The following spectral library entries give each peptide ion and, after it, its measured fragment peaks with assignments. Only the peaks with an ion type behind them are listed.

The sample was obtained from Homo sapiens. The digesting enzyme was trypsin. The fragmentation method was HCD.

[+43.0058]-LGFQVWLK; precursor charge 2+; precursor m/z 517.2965
72.081: 11 = imm V
84.045: 5 = imm Q-NH3
84.081: 9 = imm K-NH3
86.097: 100 = imm L/I
101.071: 8 = imm Q
120.081: 45 = imm F
129.102: 62 = a1
130.086: 10 = y1-NH3
147.113: 19 = y1
157.097: 18 = b1
159.092: 3 = imm W
177.102: 5 = int GF-CO
205.097: 3 = int GF
214.119: 8 = b2
228.135: 3 = int QV
260.197: 8 = y2
272.175: 4 = int WL-CO
276.134: 5 = int FQ
286.154: 4 = int VW
300.169: 1 = int WL
333.155: 11 = int GFQ
361.189: 1 = b3
375.204: 1 = int FQV
414.213: 2 = int QVW
432.224: 7 = int GFQV
446.279: 14 = y3
545.346: 9 = y4
656.379: 4 = y5-NH3
673.403: 6 = y5
820.468: 4 = y6
877.493: 14 = y7
Est. probability: 0.99

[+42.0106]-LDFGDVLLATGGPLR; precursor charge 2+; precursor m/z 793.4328
120.081: 34 = imm F
128.107: 40 = a1
175.119: 17 = y1
243.134: 14 = a2
253.119: 18 = b2-H2O
271.129: 72 = b2
320.124: 34 = int DFG
368.229: 7 = y3-NH3
400.187: 5 = b3-H2O
418.196: 14 = b3
425.252: 6 = y4-NH3
435.150: 8 = int DFGD
442.276: 8 = y4
475.218: 9 = b4
499.298: 25 = y5
572.234: 19 = b5-H2O
583.323: 6 = y6-NH3
590.245: 78 = b5
600.346: 32 = y6
661.321: 6 = a6
671.383: 78 = y7
689.314: 25 = b6
784.467: 80 = y8
897.551: 100 = y9
996.621: 39 = y10
1111.646: 23 = y11
1168.668: 60 = y12
1315.735: 29 = y13
1430.759: 13 = y14
Est. probability: 0.99

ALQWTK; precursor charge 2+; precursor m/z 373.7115
129.102: 11 = y1-H2O
130.086: 7 = y1-NH3
147.112: 14 = y1
157.133: 100 = a2
159.091: 2 = imm W
185.128: 16 = b2
230.149: 7 = y2-H2O
242.149: 4 = int LQ
248.159: 18 = y2
272.646: 4 = y4-H2O++
287.149: 5 = int QW-CO
313.186: 1 = b3
315.143: 6 = int QW
338.193: 2 = y5++
398.178: 6 = int QWT-H2O
416.188: 7 = int QWT
434.238: 19 = y3
544.285: 33 = y4-H2O
545.271: 58 = y4-NH3
562.296: 26 = y4
675.379: 8 = y5
Est. probability: 0.98